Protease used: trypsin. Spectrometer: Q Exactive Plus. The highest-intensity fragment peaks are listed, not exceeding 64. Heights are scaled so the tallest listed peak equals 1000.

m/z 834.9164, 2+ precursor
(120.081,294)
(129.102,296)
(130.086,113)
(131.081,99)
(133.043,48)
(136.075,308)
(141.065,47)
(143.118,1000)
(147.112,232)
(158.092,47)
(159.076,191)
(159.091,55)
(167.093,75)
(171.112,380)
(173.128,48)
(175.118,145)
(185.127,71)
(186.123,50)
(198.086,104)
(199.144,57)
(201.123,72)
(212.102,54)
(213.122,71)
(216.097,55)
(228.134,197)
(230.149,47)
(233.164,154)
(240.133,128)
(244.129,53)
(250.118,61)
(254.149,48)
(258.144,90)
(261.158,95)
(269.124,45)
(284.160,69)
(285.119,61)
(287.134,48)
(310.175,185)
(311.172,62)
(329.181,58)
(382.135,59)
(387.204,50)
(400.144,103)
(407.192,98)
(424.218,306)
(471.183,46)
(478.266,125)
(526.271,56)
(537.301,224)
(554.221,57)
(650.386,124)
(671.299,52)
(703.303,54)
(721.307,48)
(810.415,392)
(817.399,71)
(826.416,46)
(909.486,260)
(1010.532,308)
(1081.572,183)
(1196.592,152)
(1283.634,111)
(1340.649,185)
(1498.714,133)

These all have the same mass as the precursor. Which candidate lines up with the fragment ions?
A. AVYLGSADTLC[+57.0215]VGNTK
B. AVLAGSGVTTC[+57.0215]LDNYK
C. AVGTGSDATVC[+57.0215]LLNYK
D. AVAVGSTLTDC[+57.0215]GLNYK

Candidate C.

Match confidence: firm
Fragment matches: y(1)-18 at 129.10, y(1)-17 at 130.09, int. GT-28 at 131.08, imm C(cam) at 133.04, imm Y at 136.08, int. GT-18 at 141.07, a(2) at 143.12, y(1) at 147.11, int. GT at 159.08, b(2) at 171.11, int. TV-28 at 173.13, int. GTG-18 at 198.09, int. TV at 201.12, int. GTG at 216.10, b(3) at 228.13, int. VGT-18 at 240.13, int. VGT at 258.14, y(2) at 310.18, b(4)-18 at 311.17, b(4) at 329.18, int. C[+57.0215]LL at 387.20, y(3)-17 at 407.19, y(3) at 424.22, y(4) at 537.30, y(5) at 650.39, y(6) at 810.42, y(7) at 909.49, y(8) at 1010.53, y(9) at 1081.57, y(10) at 1196.59, y(11) at 1283.63, y(12) at 1340.65, y(14) at 1498.71